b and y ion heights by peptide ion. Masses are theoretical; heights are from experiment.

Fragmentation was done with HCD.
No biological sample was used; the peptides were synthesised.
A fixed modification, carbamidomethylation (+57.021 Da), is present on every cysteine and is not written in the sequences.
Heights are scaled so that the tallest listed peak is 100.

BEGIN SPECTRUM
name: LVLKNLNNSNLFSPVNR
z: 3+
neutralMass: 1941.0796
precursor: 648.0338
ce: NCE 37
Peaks
1) 175.119 18 (y1)
2) 213.160 5 (b2)
3) 243.145 12 (y4^2)
4) 286.661 2 (y5^2)
5) 289.162 6 (y2)
6) 388.230 8 (y3)
7) 454.339 13 (b4)
8) 455.279 5 (b8^2)
9) 485.283 66 (y4)
10) 498.795 3 (b9^2)
11) 568.382 7 (b5)
12) 572.315 100 (y5)
13) 612.359 4 (b11^2)
14) 681.466 11 (b6)
15) 719.383 100 (y6)
16) 795.509 9 (b7)
17) 832.468 20 (y7)
18) 884.491 2 (b16^2)
19) 909.552 5 (b8)
20) 946.510 13 (y8)
21) 996.584 4 (b9)
22) 1033.542 5 (y9)
23) 1110.627 11 (b10)
END SPECTRUM

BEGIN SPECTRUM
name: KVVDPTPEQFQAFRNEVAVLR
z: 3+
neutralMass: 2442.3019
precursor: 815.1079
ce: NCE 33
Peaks
1) 175.119 13 (y1)
2) 228.171 5 (b2)
3) 288.203 3 (y2)
4) 327.239 6 (b3)
5) 442.266 14 (b4)
6) 458.309 1 (y4)
7) 557.377 3 (y5)
8) 640.366 1 (b6)
9) 651.867 1 (y11^2)
10) 725.402 1 (y12^2)
11) 789.431 6 (y13^2)
12) 800.462 1 (y7)
13) 853.952 1 (y14^2)
14) 902.479 18 (y15^2)
15) 953.003 4 (y16^2)
16) 993.508 6 (b17^2)
17) 1001.529 100 (y17^2)
18) 1059.042 12 (y18^2)
19) 1108.577 13 (y19^2)
20) 1158.111 5 (y20^2)
END SPECTRUM

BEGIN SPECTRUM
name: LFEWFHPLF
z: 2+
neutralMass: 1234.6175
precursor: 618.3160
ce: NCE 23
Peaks
1) 166.086 23 (y1)
2) 261.160 56 (b2)
3) 376.223 17 (y3)
4) 390.202 18 (b3)
5) 513.282 10 (y4)
6) 660.350 20 (y5)
7) 846.430 40 (y6)
8) 975.472 100 (y7)
9) 1070.546 10 (b8)
10) 1122.541 22 (y8)
END SPECTRUM

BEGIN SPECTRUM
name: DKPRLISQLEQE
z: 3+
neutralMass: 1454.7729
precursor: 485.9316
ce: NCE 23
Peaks
1) 148.060 42 (y1)
2) 244.129 3 (b2)
3) 276.119 15 (y2)
4) 362.229 2 (b6^2)
5) 405.162 1 (y3)
6) 405.745 1 (b7^2)
7) 469.775 34 (b8^2)
8) 526.317 75 (b9^2)
9) 590.838 100 (b10^2)
10) 654.867 45 (b11^2)
11) 723.451 4 (b6)
12) 938.542 7 (b8)
13) 1051.626 1 (b9)
14) 1180.668 2 (b10)
END SPECTRUM

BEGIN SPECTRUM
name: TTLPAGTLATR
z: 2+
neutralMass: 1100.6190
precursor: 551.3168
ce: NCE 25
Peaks
1) 203.103 13 (b2)
2) 316.187 4 (b3)
3) 347.204 1 (y3)
4) 393.727 100 (y8^2)
5) 450.269 38 (y9^2)
6) 460.288 2 (y4)
7) 561.336 2 (y5)
8) 618.357 8 (y6)
9) 689.394 6 (y7)
10) 786.447 94 (y8)
11) 899.531 8 (y9)
END SPECTRUM

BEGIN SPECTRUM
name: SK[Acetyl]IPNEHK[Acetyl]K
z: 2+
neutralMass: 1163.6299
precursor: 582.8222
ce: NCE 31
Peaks
1) 147.113 2 (y1)
2) 258.145 89 (b2)
3) 317.218 5 (y2)
4) 371.229 19 (b3)
5) 397.711 7 (y6^2)
6) 454.277 7 (y3)
7) 583.320 11 (y4)
8) 697.363 3 (y5)
9) 794.416 100 (y6)
10) 907.500 21 (y7)
END SPECTRUM

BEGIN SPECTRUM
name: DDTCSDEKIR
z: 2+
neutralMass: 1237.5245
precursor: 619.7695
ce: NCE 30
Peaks
1) 175.119 19 (y1)
2) 231.061 31 (b2)
3) 288.203 12 (y2)
4) 332.109 15 (b3)
5) 374.203 2 (y6^2)
6) 416.298 14 (y3)
7) 454.219 35 (y7^2)
8) 492.139 4 (b4)
9) 504.743 100 (y8^2)
10) 545.341 22 (y4)
11) 562.256 30 (y9^2)
12) 579.172 1 (b5)
13) 660.367 22 (y5)
14) 694.198 2 (b6)
15) 747.400 66 (y6)
16) 823.241 2 (b7)
17) 907.430 42 (y7)
18) 1008.478 13 (y8)
19) 1064.420 4 (b9)
END SPECTRUM

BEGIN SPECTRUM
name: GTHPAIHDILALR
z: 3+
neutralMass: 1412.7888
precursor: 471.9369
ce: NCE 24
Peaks
1) 159.076 2 (b2)
2) 175.119 3 (y1)
3) 288.203 1 (y2)
4) 296.135 17 (b3)
5) 357.688 10 (b7^2)
6) 359.240 9 (y3)
7) 415.201 30 (b8^2)
8) 419.251 52 (y7^2)
9) 464.225 2 (b5)
10) 471.743 10 (b9^2)
11) 472.324 31 (y4)
12) 475.793 6 (y8^2)
13) 511.311 4 (y9^2)
14) 528.285 3 (b10^2)
15) 559.838 100 (y10^2)
16) 563.804 2 (b11^2)
17) 577.309 8 (b6)
18) 585.408 17 (y5)
19) 628.367 8 (y11^2)
20) 700.435 23 (y6)
21) 829.395 2 (b8)
22) 837.494 6 (y7)
23) 950.578 1 (y8)
24) 1021.615 1 (y9)
END SPECTRUM

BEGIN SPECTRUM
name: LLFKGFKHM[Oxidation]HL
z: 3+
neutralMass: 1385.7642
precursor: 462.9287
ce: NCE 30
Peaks
1) 132.102 14 (y1)
2) 227.175 28 (b2)
3) 269.161 21 (y2)
4) 277.131 7 (y4^2)
5) 374.244 2 (b3)
6) 416.196 11 (y3)
7) 443.224 17 (y7^2)
8) 507.271 34 (y8^2)
9) 553.255 14 (y4)
10) 580.805 100 (y9^2)
11) 628.342 10 (b10^2)
12) 637.347 52 (y10^2)
13) 681.350 6 (y5)
14) 828.419 4 (y6)
15) 885.440 22 (y7)
16) 1013.535 2 (y8)
END SPECTRUM

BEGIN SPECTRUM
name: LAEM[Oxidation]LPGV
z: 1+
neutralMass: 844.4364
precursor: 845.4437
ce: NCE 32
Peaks
1) 185.128 15 (b2)
2) 272.160 59 (y3)
3) 314.171 38 (b3)
4) 385.245 17 (y4)
5) 461.206 100 (b4)
6) 574.291 20 (b5)
7) 671.343 1 (b6)
END SPECTRUM